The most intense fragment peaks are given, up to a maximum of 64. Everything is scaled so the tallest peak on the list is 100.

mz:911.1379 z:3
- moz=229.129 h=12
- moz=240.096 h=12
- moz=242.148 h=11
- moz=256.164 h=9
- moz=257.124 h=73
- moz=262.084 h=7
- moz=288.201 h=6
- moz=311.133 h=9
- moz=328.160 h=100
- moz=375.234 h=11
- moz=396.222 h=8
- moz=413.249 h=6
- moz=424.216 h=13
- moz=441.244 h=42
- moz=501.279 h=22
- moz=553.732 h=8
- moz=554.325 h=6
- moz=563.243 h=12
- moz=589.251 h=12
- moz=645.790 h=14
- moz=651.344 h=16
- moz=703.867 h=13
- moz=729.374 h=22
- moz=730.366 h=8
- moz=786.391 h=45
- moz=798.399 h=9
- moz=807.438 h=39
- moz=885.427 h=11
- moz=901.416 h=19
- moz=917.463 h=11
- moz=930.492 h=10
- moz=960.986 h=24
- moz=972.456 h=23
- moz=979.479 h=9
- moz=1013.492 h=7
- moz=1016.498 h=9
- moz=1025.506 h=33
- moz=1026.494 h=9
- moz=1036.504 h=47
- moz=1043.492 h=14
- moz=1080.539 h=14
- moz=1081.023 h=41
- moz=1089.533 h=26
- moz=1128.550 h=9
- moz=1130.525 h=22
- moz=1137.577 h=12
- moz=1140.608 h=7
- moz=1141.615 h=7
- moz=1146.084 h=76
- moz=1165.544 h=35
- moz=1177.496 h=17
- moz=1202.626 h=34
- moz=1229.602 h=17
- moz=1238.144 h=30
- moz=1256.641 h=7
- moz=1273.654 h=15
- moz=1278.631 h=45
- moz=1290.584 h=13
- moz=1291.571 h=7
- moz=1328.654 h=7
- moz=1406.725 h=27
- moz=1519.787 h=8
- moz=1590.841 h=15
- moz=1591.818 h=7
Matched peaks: {"y2": 288.201, "y3": 375.234, "y5": 651.344, "y7": 807.438, "y9": 979.479, "y10": 1036.504, "y11": 1165.544, "y12": 1278.631, "y13": 1406.725, "y13(2+)": 703.867, "y14": 1519.787, "y15": 1590.841, "y18(2+)": 917.463, "y19(2+)": 960.986, "y20(2+)": 1025.506, "y21(2+)": 1089.533, "y22(2+)": 1146.084, "y23(2+)": 1202.626, "y24(2+)": 1238.144, "y25(2+)": 1273.654, "b3": 257.124, "b4": 328.160, "b5": 441.244, "b6": 554.325, "y20-H2O(2+)": 1016.498, "y21-H2O(2+)": 1080.539, "y21-NH3(2+)": 1081.023, "y22-NH3(2+)": 1137.577, "b3-NH3": 240.096, "b4-NH3": 311.133, "b5-NH3": 424.216, "a3": 229.129, "a5": 413.249, "int(IQ)": 242.148, "int(AAI)": 256.164}
Top hit: NAAAIIQESGADALKLEGGDGVFESIR
Confidence: 99%
Mods: none
Error: +3.5 ppm
Cleavages seen: 19 of 26
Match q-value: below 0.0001
Protein: 3-methyl-2-oxobutanoate hydroxymethyltransferase (panB, A0ABM5LXV9)
Position in protein: 98-124
Order taken from the database: N1-A2, G10-D12, G19-D20, G21-V22, F23-E24, I26-R27

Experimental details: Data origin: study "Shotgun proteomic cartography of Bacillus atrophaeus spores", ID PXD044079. Species of origin: Bacillus atrophaeus ATCC 9372. Conditions of this sample: strain: ATCC 9372; material: spores; extract: SDS-PAGE single band, trypsin digest. The proteins underwent trypsin digestion. Instrument for these spectra: Q Exactive HF.